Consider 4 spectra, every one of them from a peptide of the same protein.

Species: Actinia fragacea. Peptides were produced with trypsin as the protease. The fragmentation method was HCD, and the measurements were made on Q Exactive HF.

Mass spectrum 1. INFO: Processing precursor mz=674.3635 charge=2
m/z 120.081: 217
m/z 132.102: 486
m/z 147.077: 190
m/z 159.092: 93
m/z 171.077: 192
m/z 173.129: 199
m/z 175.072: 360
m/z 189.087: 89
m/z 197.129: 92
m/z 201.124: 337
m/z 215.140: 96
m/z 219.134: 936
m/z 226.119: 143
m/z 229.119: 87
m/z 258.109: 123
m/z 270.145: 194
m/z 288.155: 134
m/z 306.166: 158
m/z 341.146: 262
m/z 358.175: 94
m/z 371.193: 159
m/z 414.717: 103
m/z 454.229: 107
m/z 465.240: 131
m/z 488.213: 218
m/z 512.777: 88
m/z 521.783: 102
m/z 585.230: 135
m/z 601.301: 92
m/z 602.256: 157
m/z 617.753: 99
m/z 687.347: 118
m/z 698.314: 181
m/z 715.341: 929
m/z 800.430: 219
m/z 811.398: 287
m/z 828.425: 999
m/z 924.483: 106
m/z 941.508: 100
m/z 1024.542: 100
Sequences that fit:
* LPQDFNLLTSSL (prob. 0.99)
Identified fragments:
m/z 120.081: 217 [imm. F]
m/z 132.102: 486 [y1]
m/z 147.077: 190 [internal-SS-CO]
m/z 159.092: 93 [?]
m/z 171.077: 192 [internal-TS-H2O]
m/z 173.129: 199 [?]
m/z 175.072: 360 [internal-SS]
m/z 189.087: 89 [internal-TS]
m/z 197.129: 92 [internal-LT-H2O]
m/z 201.124: 337 [y2-H2O]
m/z 215.140: 96 [internal-LT]
m/z 219.134: 936 [y2]
m/z 226.119: 143 [internal-PQ]
m/z 229.119: 87 [?]
m/z 258.109: 123 [?]
m/z 270.145: 194 [?]
m/z 288.155: 134 [y3-H2O]
m/z 306.166: 158 [y3]
m/z 341.146: 262 [internal-PQD]
m/z 358.175: 94 [?]
m/z 371.193: 159 [?]
m/z 414.717: 103 [?]
m/z 454.229: 107 [b4]
m/z 465.240: 131 [?]
m/z 488.213: 218 [internal-PQDF]
m/z 512.777: 88 [?]
m/z 521.783: 102 [?]
m/z 585.230: 135 [?]
m/z 601.301: 92 [b5]
m/z 602.256: 157 [internal-PQDFN]
m/z 617.753: 99 [?]
m/z 687.347: 118 [a6]
m/z 698.314: 181 [b6-NH3]
m/z 715.341: 929 [b6]
m/z 800.430: 219 [a7]
m/z 811.398: 287 [b7-NH3]
m/z 828.425: 999 [b7]
m/z 924.483: 106 [b8-NH3]
m/z 941.508: 100 [b8]
m/z 1024.542: 100 [b9-H2O]

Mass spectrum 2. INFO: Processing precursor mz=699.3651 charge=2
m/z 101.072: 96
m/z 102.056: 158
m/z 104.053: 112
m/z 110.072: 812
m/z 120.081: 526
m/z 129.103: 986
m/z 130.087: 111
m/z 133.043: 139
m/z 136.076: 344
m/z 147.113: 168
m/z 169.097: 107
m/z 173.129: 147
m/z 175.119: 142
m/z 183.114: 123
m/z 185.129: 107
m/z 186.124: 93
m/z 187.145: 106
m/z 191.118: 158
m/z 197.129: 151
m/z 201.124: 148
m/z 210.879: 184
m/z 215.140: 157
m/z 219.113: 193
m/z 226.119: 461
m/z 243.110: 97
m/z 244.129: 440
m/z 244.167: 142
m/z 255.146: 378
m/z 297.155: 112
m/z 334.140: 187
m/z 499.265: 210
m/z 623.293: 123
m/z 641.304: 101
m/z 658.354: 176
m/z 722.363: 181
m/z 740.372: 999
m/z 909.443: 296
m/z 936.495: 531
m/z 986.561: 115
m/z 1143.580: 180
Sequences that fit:
* FADKPVPGSPFHV (prob. 0.99)
Identified fragments:
m/z 101.072: 96 [?]
m/z 102.056: 158 [?]
m/z 104.053: 112 [?]
m/z 110.072: 812 [imm. H]
m/z 120.081: 526 [imm. F]
m/z 129.103: 986 [?]
m/z 130.087: 111 [?]
m/z 133.043: 139 [?]
m/z 136.076: 344 [?]
m/z 147.113: 168 [?]
m/z 169.097: 107 [?]
m/z 173.129: 147 [?]
m/z 175.119: 142 [?]
m/z 183.114: 123 [?]
m/z 185.129: 107 [?]
m/z 186.124: 93 [?]
m/z 187.145: 106 [?]
m/z 191.118: 158 [a2]
m/z 197.129: 151 [internal-PV]
m/z 201.124: 148 [?]
m/z 210.879: 184 [?]
m/z 215.140: 157 [?]
m/z 219.113: 193 [b2]
m/z 226.119: 461 [?]
m/z 243.110: 97 [?]
m/z 244.129: 440 [internal-DK]
m/z 244.167: 142 [?]
m/z 255.146: 378 [y2]
m/z 297.155: 112 [?]
m/z 334.140: 187 [b3]
m/z 499.265: 210 [y4]
m/z 623.293: 123 [internal-PGSPFH]
m/z 641.304: 101 [?]
m/z 658.354: 176 [b6]
m/z 722.363: 181 [y7-H2O]
m/z 740.372: 999 [y7]
m/z 909.443: 296 [?]
m/z 936.495: 531 [y9]
m/z 986.561: 115 [?]
m/z 1143.580: 180 [b11]

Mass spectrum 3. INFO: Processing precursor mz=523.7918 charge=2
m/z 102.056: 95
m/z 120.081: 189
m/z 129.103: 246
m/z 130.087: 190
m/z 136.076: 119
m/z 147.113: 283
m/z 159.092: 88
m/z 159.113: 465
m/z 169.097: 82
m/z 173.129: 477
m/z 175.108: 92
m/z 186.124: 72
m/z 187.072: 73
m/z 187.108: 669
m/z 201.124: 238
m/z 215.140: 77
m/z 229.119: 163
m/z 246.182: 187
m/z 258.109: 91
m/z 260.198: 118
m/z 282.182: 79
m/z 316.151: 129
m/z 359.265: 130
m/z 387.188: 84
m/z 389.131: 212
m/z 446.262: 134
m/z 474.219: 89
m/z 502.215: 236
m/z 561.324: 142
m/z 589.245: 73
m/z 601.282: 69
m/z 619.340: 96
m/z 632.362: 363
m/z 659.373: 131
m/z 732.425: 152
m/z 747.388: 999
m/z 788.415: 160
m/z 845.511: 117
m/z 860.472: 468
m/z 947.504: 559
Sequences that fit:
* VSIDASDIVK (prob. 0.99)
Identified fragments:
m/z 102.056: 95 [?]
m/z 120.081: 189 [?]
m/z 129.103: 246 [y1-H2O]
m/z 130.087: 190 [y1-NH3]
m/z 136.076: 119 [?]
m/z 147.113: 283 [y1]
m/z 159.092: 88 [?]
m/z 159.113: 465 [a2]
m/z 169.097: 82 [b2-H2O]
m/z 173.129: 477 [internal-SI-CO]
m/z 175.108: 92 [?]
m/z 186.124: 72 [?]
m/z 187.072: 73 [internal-DA]
m/z 187.108: 669 [b2]
m/z 201.124: 238 [internal-SI]
m/z 215.140: 77 [?]
m/z 229.119: 163 [internal-ID]
m/z 246.182: 187 [y2]
m/z 258.109: 91 [?]
m/z 260.198: 118 [?]
m/z 282.182: 79 [b3-H2O]
m/z 316.151: 129 [internal-SID]
m/z 359.265: 130 [y3]
m/z 387.188: 84 [internal-SIDA]
m/z 389.131: 212 [internal-DASD]
m/z 446.262: 134 [?]
m/z 474.219: 89 [?]
m/z 502.215: 236 [?]
m/z 561.324: 142 [y5]
m/z 589.245: 73 [?]
m/z 601.282: 69 [?]
m/z 619.340: 96 [?]
m/z 632.362: 363 [y6]
m/z 659.373: 131 [?]
m/z 732.425: 152 [?]
m/z 747.388: 999 [y7]
m/z 788.415: 160 [?]
m/z 845.511: 117 [?]
m/z 860.472: 468 [y8]
m/z 947.504: 559 [y9]

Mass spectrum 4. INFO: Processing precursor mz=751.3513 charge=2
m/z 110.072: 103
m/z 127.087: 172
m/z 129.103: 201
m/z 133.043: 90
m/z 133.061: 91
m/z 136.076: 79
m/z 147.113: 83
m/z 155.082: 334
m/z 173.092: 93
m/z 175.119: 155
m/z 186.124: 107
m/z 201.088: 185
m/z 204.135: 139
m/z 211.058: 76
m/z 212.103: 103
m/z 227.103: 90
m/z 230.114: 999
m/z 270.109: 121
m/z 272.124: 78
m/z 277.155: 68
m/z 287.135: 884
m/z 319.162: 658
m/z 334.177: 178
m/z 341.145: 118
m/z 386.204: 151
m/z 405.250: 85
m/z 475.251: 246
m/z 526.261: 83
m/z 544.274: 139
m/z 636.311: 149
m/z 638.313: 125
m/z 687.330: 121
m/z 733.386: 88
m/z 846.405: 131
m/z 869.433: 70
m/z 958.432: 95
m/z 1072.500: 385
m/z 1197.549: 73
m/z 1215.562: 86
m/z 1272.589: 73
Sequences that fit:
* EAGKGTPEVSC[Carbamidomethyl]VGPN (prob. 0.99)
Identified fragments:
m/z 110.072: 103 [?]
m/z 127.087: 172 [internal-GP-CO]
m/z 129.103: 201 [?]
m/z 133.043: 90 [imm. C(cam)]
m/z 133.061: 91 [y1]
m/z 136.076: 79 [?]
m/z 147.113: 83 [?]
m/z 155.082: 334 [internal-GP]
m/z 173.092: 93 [a2]
m/z 175.119: 155 [?]
m/z 186.124: 107 [internal-GK]
m/z 201.088: 185 [b2]
m/z 204.135: 139 [?]
m/z 211.058: 76 [?]
m/z 212.103: 103 [y2-H2O]
m/z 227.103: 90 [internal-PE]
m/z 230.114: 999 [y2]
m/z 270.109: 121 [y3-NH3]
m/z 272.124: 78 [?]
m/z 277.155: 68 [?]
m/z 287.135: 884 [y3]
m/z 319.162: 658 [?]
m/z 334.177: 178 [?]
m/z 341.145: 118 [?]
m/z 386.204: 151 [b4]
m/z 405.250: 85 [?]
m/z 475.251: 246 [?]
m/z 526.261: 83 [b6-H2O]
m/z 544.274: 139 [b6]
m/z 636.311: 149 [?]
m/z 638.313: 125 [?]
m/z 687.330: 121 [?]
m/z 733.386: 88 [?]
m/z 846.405: 131 [?]
m/z 869.433: 70 [b9]
m/z 958.432: 95 [y9]
m/z 1072.500: 385 [?]
m/z 1197.549: 73 [b12-H2O]
m/z 1215.562: 86 [b12]
m/z 1272.589: 73 [b13]

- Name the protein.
  Filamin-A-like (LOC116305872, A0A6P8IWE9, Actinia tenebrosa).